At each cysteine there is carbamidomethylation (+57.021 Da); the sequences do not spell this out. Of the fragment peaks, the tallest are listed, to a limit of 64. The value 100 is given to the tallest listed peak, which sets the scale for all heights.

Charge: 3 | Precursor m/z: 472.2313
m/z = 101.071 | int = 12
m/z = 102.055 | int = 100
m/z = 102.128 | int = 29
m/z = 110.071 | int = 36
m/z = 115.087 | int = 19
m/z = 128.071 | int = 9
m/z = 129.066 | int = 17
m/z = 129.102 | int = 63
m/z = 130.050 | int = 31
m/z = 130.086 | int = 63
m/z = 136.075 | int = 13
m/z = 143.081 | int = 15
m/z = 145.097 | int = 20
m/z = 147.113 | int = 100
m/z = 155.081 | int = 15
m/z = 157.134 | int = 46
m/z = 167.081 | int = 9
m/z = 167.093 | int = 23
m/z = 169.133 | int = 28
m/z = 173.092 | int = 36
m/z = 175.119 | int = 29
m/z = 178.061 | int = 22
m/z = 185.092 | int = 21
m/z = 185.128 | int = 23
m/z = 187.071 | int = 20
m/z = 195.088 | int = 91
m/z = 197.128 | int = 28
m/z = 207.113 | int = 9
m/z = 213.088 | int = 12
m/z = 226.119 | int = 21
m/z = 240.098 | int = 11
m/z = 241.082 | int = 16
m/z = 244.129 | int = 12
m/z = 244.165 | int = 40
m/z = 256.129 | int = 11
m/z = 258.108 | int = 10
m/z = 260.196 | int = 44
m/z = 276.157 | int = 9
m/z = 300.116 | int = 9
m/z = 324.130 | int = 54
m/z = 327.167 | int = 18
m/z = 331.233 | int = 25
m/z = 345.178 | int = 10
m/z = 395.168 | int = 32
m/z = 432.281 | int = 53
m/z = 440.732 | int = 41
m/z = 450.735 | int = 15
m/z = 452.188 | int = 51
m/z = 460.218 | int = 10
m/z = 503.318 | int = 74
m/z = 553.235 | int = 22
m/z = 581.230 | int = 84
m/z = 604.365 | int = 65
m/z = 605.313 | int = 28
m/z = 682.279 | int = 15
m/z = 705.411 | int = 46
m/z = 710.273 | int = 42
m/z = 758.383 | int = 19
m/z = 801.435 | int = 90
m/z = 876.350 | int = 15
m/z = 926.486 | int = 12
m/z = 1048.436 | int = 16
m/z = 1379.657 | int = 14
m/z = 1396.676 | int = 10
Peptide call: GHEAGEETTATAIK
Probability: 99%
Next best: none close
Formula: C58H95N17O24 | Error: -1.1 ppm | Intensity explained: 67% | Bond coverage: 12 of 13 | Protein: Sodium-coupled neutral amino acid transporter 3a (slc38a3a, A5PLD2) | Location: 14-27 | Species: Danio rerio | Neutral mass: 1413.672 Da
Assignments: 147.113 [y1]; 102.055 [imm. E]; 195.088 [b2]; 581.230 [b6]; 503.318 [y5]; 604.365 [y6]; 129.102 [y1-H2O]; 130.086 [y1-NH3]; 324.130 [b3]; 432.281 [y4]; 452.188 [b5]; 705.411 [y7]; 157.134 [internal AI-CO]; 260.196 [y2]; 710.273 [b7]; 110.071 [imm. H]; 173.092 [internal TA]; 395.168 [b4]; 331.233 [y3]; 167.093 [a2]; 185.128 [internal AI]; 553.235 [a6]; 226.119 [internal ATA-H2O]; 187.071 [internal GE]; 145.097 [internal TA-CO]; 129.066 [internal AG]; 682.279 [a7]; 155.081 [internal TA-H2O]; 101.071 [internal AG-CO]; 244.129 [internal ATA]; 240.098 [internal EAG-H2O]; 258.108 [internal EAG]; 345.178 [internal TATA]

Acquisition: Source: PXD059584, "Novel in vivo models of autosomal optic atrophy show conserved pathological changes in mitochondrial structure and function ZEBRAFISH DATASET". Species sampled: Danio rerio. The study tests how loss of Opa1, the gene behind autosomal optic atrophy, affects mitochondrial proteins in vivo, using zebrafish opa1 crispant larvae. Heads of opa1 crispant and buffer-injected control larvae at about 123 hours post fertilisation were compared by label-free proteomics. The sample: material: larval heads. The peptides result from digestion with trypsin. The mass spectrometer used for acquisition was Q Exactive. The software merged each recognised isotope cluster into one peak at charge 1.